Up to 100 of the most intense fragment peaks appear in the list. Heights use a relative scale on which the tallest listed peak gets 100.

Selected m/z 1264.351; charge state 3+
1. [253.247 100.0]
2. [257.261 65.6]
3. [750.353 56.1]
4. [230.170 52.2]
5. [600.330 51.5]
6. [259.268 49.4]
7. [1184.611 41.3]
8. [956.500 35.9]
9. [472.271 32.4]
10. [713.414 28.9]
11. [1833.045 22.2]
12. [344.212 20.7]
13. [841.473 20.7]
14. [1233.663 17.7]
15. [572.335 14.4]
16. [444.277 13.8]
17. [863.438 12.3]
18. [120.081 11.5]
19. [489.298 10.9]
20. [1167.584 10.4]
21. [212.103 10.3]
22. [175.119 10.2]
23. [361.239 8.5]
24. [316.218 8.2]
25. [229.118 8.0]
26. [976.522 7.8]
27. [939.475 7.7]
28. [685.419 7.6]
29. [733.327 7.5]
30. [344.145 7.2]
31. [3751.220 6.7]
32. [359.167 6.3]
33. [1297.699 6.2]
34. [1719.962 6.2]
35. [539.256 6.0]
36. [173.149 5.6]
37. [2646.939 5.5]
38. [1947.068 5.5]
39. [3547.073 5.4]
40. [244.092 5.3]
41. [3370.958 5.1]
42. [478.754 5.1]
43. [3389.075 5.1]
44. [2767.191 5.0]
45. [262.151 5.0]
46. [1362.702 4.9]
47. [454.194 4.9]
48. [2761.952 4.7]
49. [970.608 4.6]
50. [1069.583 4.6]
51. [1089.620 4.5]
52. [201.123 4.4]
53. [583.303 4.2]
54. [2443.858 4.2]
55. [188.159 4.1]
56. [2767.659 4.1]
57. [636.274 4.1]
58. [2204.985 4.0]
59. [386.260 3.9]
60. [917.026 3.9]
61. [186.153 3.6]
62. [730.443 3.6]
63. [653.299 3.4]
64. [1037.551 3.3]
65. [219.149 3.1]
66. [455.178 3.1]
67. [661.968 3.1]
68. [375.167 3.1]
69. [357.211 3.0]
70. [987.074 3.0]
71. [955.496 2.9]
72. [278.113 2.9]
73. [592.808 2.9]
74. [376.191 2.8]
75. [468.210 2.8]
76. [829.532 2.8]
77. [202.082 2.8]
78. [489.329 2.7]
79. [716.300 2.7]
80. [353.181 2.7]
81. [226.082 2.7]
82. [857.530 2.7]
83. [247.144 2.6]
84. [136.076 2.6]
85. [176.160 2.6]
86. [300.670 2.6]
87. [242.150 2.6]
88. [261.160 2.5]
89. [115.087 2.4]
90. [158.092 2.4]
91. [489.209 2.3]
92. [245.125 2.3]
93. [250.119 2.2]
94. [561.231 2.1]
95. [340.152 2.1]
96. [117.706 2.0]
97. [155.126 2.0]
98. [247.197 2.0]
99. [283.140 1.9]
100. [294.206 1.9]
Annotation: y1 +R = 175.12; y2 +S = 262.15; y3 +N = 376.19; y4 +Y = 539.26; y5 +N = 653.30; y6 +P = 750.35; y7 +L = 863.44; y8 +L = 976.52; y11 +GSL = 1233.66; y12 +E = 1362.70; y13 +K(tmt) = 1719.96; y14 +L = 1833.05; y14++ = 917.03; b1 +(tmt)-N = 344.21; b2 +Q = 472.27; b3 +Q = 600.33; b4 +L = 713.41; b5 +Q = 841.47; b6 +D = 956.50; b7 +L = 1069.58; b8 +D = 1184.61; b9 +L = 1297.70; y1-NH3 = 158.09; y2-NH3 = 245.13; y3-NH3 = 359.17; y5-NH3 = 636.27; y6-NH3 = 733.33; b3-NH3 = 583.30; b6-NH3 = 939.48; b8-NH3 = 1167.58; a1 = 316.22; a2 = 444.28; a3 = 572.34; a4 = 685.42; internal SL = 201.12; internal NS = 202.08; internal PN = 212.10; internal FV-CO = 219.15; internal DL = 229.12; internal QL = 242.15; internal QD = 244.09; internal FV = 247.14; internal NY-CO = 250.12; internal LF = 261.16; internal NY = 278.11; internal DLD = 344.15; internal PNY = 375.17; internal PNYN = 489.21; imm. F = 120.08; imm. Y = 136.08; whole tag = 230.17
Possible identities:
1. (tmt)-NQQLQDLDLFVNSVDLK(tmt)EGSLLLPNYNSR	possible
2. (tmt)-NQQLQDLDIFVNSVDIK(tmt)EGSLLLPNYNSR	possible
Mass alone cannot separate the I and L versions.

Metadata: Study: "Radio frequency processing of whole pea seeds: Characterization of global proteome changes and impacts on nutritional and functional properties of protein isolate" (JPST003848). The sample comes from Lathyrus oleraceus subsp. oleraceus. Sample conditions: material: seed protein isolate. For digestion, trypsin was used. Acquisition instrument: Q Exactive.